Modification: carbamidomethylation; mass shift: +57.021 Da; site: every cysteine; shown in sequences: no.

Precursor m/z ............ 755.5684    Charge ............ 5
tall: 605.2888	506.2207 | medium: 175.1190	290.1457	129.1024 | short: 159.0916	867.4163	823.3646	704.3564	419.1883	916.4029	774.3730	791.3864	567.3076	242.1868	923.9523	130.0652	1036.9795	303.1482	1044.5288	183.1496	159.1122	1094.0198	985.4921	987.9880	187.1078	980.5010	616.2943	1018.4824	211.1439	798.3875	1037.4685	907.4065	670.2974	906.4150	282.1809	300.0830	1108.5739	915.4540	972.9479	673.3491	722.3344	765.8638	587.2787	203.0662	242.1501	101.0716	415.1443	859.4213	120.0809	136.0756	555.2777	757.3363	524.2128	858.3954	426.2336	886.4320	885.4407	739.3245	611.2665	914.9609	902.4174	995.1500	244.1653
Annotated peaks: y_1 +R = 175.1190, y_2 +D = 290.1457, y_3 +E = 419.1883, y_4 +S = 506.2207, y_5 +V = 605.2888, y_5++ = 303.1482, y_6 +V = 704.3564, y_7 +S = 791.3864, y_8 +D = 906.4150, b_2 +KL = 242.1868, b_4 +S[+79.9663]D = 524.2128, b_10++ = 616.2943, b_12++ +PD = 722.3344, b_14++ +SD = 823.3646, b_15++ +W = 916.4029, b_15+++ = 611.2665, b_16++ +L = 972.9479, b_17++ +Q = 1036.9795, b_26+++ = 995.1500, y_5-H2O = 587.2787, b_4-H3PO4 = 426.2336, b_10-H3PO4++ = 567.3076, b_12-H3PO4++ = 673.3491, b_13-NH3++ = 757.3363, b_15-H3PO4++ = 867.4163, b_15-H2O++ = 907.4065, b_16-H3PO4++ = 923.9523, b_17-H3PO4++ = 987.9880, b_18-H3PO4++ = 1044.5288, b_19-H3PO4++ = 1108.5739, int(SV-CO) = 159.1122, int(PL-CO) = 183.1496, int(SV) = 187.1078, int(DS) = 203.0662, int(PL) = 211.1439, int(LQ) = 242.1501, int(PLA) = 282.1809, int(PDSD) = 415.1443, int(PLAGTD) = 555.2777, imm. Q = 101.0716, imm. W = 159.0916
Ranking: {"KLS[+79.9663]DHKLNNTPDSDWLQLKPLAGTDDSVVSEDR": "80%", "KLSDHKLNNT[+79.9663]PDSDWLQLKPLAGTDDSVVSEDR": "15%"}
The fragments leave the site open.
Organism: Homo sapiens | Neutral mass: 3772.806 Da

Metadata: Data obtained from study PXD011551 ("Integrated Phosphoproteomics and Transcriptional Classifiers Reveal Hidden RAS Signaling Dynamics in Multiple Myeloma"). Taxon: Homo sapiens. Sample details: health: multiple myeloma; strain: MM.1S; extract: phosphopeptide enrichment (Fe3+-IMAC). Cleavage enzyme: trypsin. Tandem mass spectra were obtained on Q Exactive Plus by means of HCD fragmentation.